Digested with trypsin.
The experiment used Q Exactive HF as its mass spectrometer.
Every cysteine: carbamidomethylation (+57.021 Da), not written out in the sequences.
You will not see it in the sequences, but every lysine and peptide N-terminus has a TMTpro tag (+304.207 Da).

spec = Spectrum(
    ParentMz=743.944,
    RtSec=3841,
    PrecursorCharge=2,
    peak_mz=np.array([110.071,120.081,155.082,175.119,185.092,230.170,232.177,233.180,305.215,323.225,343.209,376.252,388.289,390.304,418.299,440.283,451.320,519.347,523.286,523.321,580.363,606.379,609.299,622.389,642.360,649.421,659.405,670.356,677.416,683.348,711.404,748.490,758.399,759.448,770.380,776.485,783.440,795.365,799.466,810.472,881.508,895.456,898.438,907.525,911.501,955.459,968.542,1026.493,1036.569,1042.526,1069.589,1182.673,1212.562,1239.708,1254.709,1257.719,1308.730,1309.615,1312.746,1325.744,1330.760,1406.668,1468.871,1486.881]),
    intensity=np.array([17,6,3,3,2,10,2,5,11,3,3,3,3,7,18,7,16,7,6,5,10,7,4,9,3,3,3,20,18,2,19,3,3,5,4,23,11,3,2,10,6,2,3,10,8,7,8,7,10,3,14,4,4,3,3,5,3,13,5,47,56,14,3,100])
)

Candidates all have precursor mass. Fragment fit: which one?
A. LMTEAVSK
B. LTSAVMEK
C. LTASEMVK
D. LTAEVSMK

LTSAVMEK, option B. Looking at matched b and y ions, we get 4 for A, 14 for B, 8 for C and 6 for D.

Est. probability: 99%
Ion assignments: {"cleaved tag": 305.215, "a1": 390.304, "b1": 418.299, "y1": 451.320, "b2": 519.347, "y2": 580.363, "b3": 606.379, "a4": 649.421, "b4-H2O": 659.405, "b4": 677.416, "y3": 711.404, "a5": 748.490, "b5": 776.485, "y4": 810.472, "y5": 881.508, "b6": 907.525, "y6": 968.542, "b7": 1036.569, "y7": 1069.589, "prec": 1486.881}